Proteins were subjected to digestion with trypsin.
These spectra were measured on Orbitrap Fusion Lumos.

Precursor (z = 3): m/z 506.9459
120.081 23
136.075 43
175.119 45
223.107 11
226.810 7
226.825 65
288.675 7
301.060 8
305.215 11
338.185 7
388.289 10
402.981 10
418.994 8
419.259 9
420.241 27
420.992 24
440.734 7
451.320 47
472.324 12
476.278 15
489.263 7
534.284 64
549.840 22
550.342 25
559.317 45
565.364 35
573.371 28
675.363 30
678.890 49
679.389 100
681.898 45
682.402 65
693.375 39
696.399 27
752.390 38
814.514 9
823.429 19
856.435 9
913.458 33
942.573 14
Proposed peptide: (tmtpro)-NDFAAMNK(tmtpro) (0.99)
Neutral mass: 1517.816 Da
Residues the ladder does not order: F3-A4
Interpreted peaks: 120.081: imm(F) | 305.215: cleaved tag | 419.259: b1 | 451.320: y1 | 534.284: b2 | 565.364: y2 | 696.399: y3 | 752.390: b4 | 823.429: b5
Further peaks fit a co-eluting peptide: (tmtpro)-DRQQLTALIR (3+, m/z 506.64): 175.119: y1 | 472.324: y4 | 573.371: y5 | 814.514: y7 | 942.573: y8